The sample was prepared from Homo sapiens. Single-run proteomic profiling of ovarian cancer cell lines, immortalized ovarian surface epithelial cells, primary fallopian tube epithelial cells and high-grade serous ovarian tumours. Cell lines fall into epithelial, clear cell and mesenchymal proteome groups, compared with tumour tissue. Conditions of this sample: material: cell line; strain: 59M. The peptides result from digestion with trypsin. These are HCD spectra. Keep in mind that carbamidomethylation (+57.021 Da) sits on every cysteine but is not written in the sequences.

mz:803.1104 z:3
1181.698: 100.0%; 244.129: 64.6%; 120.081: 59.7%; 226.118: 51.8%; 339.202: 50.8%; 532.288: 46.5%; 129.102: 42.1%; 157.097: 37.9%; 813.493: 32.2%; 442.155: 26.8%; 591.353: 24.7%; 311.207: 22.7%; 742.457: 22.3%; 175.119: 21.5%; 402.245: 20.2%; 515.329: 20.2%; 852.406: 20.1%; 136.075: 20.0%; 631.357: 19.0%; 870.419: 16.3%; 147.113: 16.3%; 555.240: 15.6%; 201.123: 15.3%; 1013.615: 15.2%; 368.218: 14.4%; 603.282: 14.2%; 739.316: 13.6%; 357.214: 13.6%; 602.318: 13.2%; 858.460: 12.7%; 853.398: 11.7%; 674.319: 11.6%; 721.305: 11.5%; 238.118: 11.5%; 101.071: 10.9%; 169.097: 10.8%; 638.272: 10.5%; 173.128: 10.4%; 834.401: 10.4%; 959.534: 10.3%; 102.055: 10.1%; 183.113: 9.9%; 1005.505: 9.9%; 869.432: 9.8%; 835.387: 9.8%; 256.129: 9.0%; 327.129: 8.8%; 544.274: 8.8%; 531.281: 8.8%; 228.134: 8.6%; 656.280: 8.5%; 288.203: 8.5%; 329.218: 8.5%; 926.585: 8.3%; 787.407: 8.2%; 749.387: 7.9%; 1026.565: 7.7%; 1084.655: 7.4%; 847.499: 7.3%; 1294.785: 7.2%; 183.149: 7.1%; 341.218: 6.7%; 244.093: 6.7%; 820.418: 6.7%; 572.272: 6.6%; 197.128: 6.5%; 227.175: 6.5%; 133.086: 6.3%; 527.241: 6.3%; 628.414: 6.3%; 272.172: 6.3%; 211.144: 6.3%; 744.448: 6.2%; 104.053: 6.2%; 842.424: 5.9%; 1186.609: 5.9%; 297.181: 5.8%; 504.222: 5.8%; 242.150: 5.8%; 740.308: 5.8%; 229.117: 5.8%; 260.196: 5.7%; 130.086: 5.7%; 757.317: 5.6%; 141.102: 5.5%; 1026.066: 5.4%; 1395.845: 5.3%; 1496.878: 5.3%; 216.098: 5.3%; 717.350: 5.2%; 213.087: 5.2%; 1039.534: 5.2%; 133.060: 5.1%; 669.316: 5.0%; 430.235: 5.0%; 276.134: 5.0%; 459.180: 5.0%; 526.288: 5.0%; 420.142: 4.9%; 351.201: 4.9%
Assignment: (carb)-LSLPDNDLTTLPASIANLINLR
Reliability: 99%
Alternative assignments: none
Modified residues: carbamylation on the N-terminus
Explained intensity: 55%
Bonds covered: 16 of 21
Protein match: Erbin (ERBIN, Q96RT1)
Precursor neutral mass: 2406.309 Da
Peak labels:
129.102,a1
141.102,int(PA-CO)
157.097,b1
169.097,int(PA)
173.128,int(SL-CO)
175.119,y1
183.113,int(SL-H2O)
183.149,int(LP-CO)
201.123,int(SL)
211.144,int(LP)
213.087,int(PD)
226.118,b2-H2O
227.175,int(LI)
228.134,int(NL)
229.117,int(DL)
238.118,int(PAS-H2O)
244.129,b2
256.129,int(PAS)
288.203,y2
327.129,int(PDN)
329.218,a3
339.202,b3-H2O
341.218,int(NLI)
357.214,b3
402.245,y3
442.155,int(PDND)
515.329,y4
555.240,int(PDNDL)
591.353,y11++
628.414,y5
742.457,y6
813.493,y7
926.585,y8
1013.615,y9
1026.066,y19++
1026.565,y19++ M+1
1084.655,y10
1181.698,y11
1294.785,y12
1496.878,y14